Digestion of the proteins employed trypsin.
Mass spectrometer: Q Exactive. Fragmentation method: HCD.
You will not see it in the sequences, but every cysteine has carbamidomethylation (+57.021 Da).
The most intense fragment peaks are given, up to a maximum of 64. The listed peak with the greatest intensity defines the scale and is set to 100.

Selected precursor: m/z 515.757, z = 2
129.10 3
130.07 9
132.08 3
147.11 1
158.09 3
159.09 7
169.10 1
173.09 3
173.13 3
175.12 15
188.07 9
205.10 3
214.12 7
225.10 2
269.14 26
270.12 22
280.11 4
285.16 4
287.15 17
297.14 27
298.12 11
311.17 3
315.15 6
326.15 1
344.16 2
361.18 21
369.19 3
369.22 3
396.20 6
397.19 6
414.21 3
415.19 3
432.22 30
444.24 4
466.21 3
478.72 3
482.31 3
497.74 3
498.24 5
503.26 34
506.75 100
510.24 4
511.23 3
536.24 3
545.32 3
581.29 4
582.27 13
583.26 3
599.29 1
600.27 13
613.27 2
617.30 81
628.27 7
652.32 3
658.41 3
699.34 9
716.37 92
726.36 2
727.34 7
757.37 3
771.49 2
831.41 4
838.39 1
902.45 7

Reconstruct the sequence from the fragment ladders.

For the precursor at m/z 515.757 in charge state 2+, the neutral mass is 1029.499 Da.

Here is the y series, read from the C-terminus and starting from water plus a proton (19.018):
y1 175.12: +156.10 = R
y? 361.18: +186.06 = a gap consistent with W, or A + D, or E + G
y? 432.22: +71.04 = A
y? 503.26: +71.04 = A
y? 617.30: +114.04 = N
y? 716.37: +99.07 = V
y? 902.45: +186.08 = W
MH+ exceeds the last y ion by 128.06, corresponding to Q

From the N-terminus, the b series, with one proton (1.007) as its origin:
b2 315.15: +314.14 = a gap consistent with Q + W
b3 414.21: +99.06 = V
b5 599.29: +185.08 = a gap consistent with A + N, or G + Q

These steps get as far as QWVNAA[186.06]R, leaving the gaps open.

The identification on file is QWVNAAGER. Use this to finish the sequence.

186.06: GE, 186.064 by calculation
Peptide mass: 1029.499 Da (calculated).

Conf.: 99%
Fragment ions: 175.12 [y1], 361.18 [y3], 432.22 [y4], 503.26 [y5], 617.30 [y6], 716.37 [y7], 902.45 [y8], 315.15 [b2], 414.21 [b3], 599.29 [b5], 158.09 [y1-NH3], 344.16 [y3-NH3], 415.19 [y4-NH3], 600.27 [y6-NH3], 699.34 [y7-NH3], 297.14 [b2-H2O], 298.12 [b2-NH3], 396.20 [b3-H2O], 397.19 [b3-NH3], 510.24 [b4-H2O], 511.23 [b4-NH3], 581.29 [b5-H2O], 582.27 [b5-NH3], 652.32 [b6-H2O], 838.39 [b8-H2O], 287.15 [a2], 506.75 [precursor-H2O++], 214.12 [int. VN], 285.16 [int. VNA], 159.09 [imm W]